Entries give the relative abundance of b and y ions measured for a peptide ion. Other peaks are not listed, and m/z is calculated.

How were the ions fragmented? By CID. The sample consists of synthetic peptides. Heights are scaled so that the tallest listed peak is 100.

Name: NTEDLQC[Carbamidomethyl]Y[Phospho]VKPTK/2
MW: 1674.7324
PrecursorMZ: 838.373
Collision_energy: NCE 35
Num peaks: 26
248.1605 3 y2
345.2133 85 y3
408.2068 1 y6^2
460.1674 19 b4
473.3082 26 y4
488.2221 3 y7^2
552.2514 2 y8^2
572.3766 16 y5
573.2515 21 b5
608.7934 17 y9^2
666.3069 45 y10^2
701.3101 9 b6
714.7969 2 b11^2
730.8282 38 y11^2
765.3207 10 b12^2
781.3521 45 y12^2
815.4063 49 y6
861.3407 10 b7
975.4370 100 y7
1103.4955 14 y8
1104.3704 11 b8
1203.4388 48 b9
1216.5796 61 y9
1331.6066 76 y10
1460.6492 7 y11
1529.6342 3 b12

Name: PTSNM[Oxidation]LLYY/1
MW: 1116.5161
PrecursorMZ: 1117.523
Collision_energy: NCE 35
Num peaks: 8
400.1827 6 b4
547.2181 13 b5
660.3021 26 b6
718.3480 2 y5
773.3862 63 b7
832.3909 2 y6
919.4230 45 y7
936.4495 100 b8

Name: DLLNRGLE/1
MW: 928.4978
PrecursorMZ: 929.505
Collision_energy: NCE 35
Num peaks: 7
474.2671 2 y4
588.3100 2 y5
612.3464 11 b5
669.3679 4 b6
701.3940 4 y6
782.4519 11 b7
814.4781 100 y7

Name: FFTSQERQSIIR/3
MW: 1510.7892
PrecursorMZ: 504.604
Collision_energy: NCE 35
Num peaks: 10
295.1441 10 b2
386.7430 1 y6^2
396.1918 2 b3
401.2871 12 y3
451.2643 3 y7^2
515.2936 3 y8^2
558.8096 7 y9^2
609.3335 100 y10^2
611.2824 1 b5
682.8677 8 y11^2

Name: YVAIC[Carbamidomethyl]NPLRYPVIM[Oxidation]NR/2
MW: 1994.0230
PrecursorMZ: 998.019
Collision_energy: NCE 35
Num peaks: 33
289.1619 6 y2
334.1761 20 b3
436.1973 9 y3
447.2602 6 b4
532.7871 9 y8^2
549.2814 9 y4
589.3292 3 y9^2
607.2908 9 b5
637.8555 26 y10^2
648.3497 6 y5
674.3475 6 b11^2
694.8770 17 y11^2
721.3338 11 b6
723.8818 11 b12^2
745.4025 63 y6
780.4238 9 b13^2
818.3865 3 b7
831.4343 14 y13^2
866.9529 17 y14^2
908.4658 77 y7
910.9630 9 b15^2
916.4871 3 y15^2
931.4706 20 b8
1064.5670 6 y8
1087.5717 100 b9
1250.6350 86 b10
1274.7037 9 y10
1347.6877 3 b11
1446.7562 51 b12
1559.8403 71 b13
1661.8615 3 y13
1706.8757 9 b14
1820.9186 23 b15

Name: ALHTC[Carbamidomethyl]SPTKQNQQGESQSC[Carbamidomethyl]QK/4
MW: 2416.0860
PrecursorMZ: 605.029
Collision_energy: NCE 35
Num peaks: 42
261.6207 4 y4^2
275.1714 2 y2
322.1874 4 b3
325.6500 4 y5^2
335.6525 6 b6^2
369.1660 24 y6^2
413.5364 10 b11^3
433.6873 8 y7^2
434.7027 4 b8^2
435.2020 20 y3
456.2226 35 b12^3
462.1980 41 y8^2
498.7502 100 b9^2
517.2390 8 y13^3
517.9160 63 b14^3
522.2341 51 y4
526.2273 16 y9^2
560.9301 84 b15^3
562.7795 6 b10^2
583.2657 22 b5
590.2566 47 y10^2
619.8010 14 b11^2
632.6270 27 b17^3
647.2780 2 y11^2
650.2927 29 y5
661.6377 31 b18^3
670.2977 8 b6
683.8303 55 b12^2
714.9812 4 b19^3
737.3246 80 y6
747.8596 69 b13^2
757.6674 20 b20^3
767.3505 12 b7
776.3702 27 b14^2
825.8787 4 y14^2
840.8915 59 b15^2
866.3672 18 y7
868.3982 4 b8
884.4076 8 b16^2
923.3887 47 y8
948.4369 4 b17^2
1051.4473 4 y9

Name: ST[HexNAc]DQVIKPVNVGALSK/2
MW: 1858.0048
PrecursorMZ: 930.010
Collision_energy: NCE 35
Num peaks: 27
347.2289 4 y3
418.2660 1 y4
475.2875 10 y5
507.1933 1 b3
574.3559 4 y6
612.8873 2 y12^2
676.9166 56 y13^2
688.3988 7 y7
721.3803 1 b12^2
734.3203 15 b5
756.8989 2 b13^2
787.4672 1 y8
813.4409 4 b14^2
856.9569 1 b15^2
884.5200 100 y9
886.4937 4 y15^2
1012.6149 64 y10
1125.6990 49 y11
1171.6205 3 b9
1224.7675 11 y12
1285.6635 2 b10
1352.8260 5 y13
1384.7318 1 b11
1467.8529 2 y14
1512.7904 2 b13
1625.8745 3 b14
1712.9065 1 b15

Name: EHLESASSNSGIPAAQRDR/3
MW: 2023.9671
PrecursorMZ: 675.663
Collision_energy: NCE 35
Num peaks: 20
267.1088 6 b2
334.1559 1 b6^2
380.1928 6 b3
407.2199 12 y7^2
463.7620 2 y8^2
492.2727 5 y9^2
509.2354 3 b4
535.7887 2 y10^2
592.8102 5 y11^2
636.3262 7 y12^2
667.3046 4 b6
679.8422 12 y13^2
715.3608 18 y14^2
716.3798 15 y6
758.8768 40 y15^2
813.4326 1 y7
823.3981 78 y16^2
879.9401 100 y17^2
925.9350 1 b18^2
926.5167 2 y8